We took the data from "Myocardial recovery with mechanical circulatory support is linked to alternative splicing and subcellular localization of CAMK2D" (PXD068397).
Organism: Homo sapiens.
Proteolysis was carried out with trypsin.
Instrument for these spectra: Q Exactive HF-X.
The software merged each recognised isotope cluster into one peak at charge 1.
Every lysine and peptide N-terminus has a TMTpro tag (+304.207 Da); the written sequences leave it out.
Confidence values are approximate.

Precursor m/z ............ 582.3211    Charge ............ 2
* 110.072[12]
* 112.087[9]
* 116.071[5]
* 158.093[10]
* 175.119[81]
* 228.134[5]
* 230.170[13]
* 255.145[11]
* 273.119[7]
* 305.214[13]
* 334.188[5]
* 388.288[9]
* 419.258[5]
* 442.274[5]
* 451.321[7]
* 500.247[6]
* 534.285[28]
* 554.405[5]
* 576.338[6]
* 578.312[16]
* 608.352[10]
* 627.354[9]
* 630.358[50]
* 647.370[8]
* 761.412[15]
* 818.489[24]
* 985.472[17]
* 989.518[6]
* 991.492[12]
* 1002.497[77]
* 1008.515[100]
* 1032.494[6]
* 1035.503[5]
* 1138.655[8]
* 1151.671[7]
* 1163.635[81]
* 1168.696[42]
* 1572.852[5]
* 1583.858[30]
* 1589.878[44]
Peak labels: 175.12 is y1 +R, 630.36 is y5, 419.26 is b1 +N, 534.29 is b2 +D, 647.37 is b3 +L, 761.41 is b4 +N, 989.52 is b6 +LD, 158.09 is y1-NH3, 273.12 is y2-NH3, 500.25 is y4-NH3, 1163.64 is p, 112.09 is R-NH3 immonium, 305.21 is cleaved tag
Likeliest peptide: NDLNLDR - strong
Precursor error: +0.8 ppm | Matched intensity: 39% | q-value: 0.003 | From protein: DDB1- and CUL4-associated factor 6 (DCAF6, Q58WW2) | Residues: 585-591 | Neutral mass: 1162.628 Da | Stretches of unproven order: L5-D6